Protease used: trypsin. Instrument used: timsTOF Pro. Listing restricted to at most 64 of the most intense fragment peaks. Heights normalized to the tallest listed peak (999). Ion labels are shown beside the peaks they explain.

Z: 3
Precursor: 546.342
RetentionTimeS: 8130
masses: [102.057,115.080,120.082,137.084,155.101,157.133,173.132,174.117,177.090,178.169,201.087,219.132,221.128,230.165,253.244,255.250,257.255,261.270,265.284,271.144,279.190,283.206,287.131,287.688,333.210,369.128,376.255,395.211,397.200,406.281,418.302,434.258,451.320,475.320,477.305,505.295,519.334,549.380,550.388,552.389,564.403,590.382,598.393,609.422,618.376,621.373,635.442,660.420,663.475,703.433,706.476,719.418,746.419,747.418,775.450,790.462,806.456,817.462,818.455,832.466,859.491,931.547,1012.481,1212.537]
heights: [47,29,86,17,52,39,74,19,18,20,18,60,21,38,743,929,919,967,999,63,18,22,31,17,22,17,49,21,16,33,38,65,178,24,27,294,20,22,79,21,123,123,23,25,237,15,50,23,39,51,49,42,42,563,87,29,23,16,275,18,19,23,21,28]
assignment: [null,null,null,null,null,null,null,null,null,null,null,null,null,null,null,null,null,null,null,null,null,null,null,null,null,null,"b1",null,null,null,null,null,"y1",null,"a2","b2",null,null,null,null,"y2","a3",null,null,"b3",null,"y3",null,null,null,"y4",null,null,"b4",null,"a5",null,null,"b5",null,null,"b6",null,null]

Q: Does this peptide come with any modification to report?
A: Yes, report a TMTpro tag on the N-terminus and a TMTpro tag on K10.

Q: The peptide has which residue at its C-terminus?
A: Residue: lysine (K).

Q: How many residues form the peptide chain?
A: Residues: 10.

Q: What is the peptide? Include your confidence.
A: [TMTpro]-AEIEALAALK[TMTpro] [confident]

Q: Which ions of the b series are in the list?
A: b1, b2, b3, b4, b5 and b6.

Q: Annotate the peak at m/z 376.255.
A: Identity of m/z 376.255: b1 - the first residue (A), charge 1+.

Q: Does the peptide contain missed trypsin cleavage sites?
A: There are none.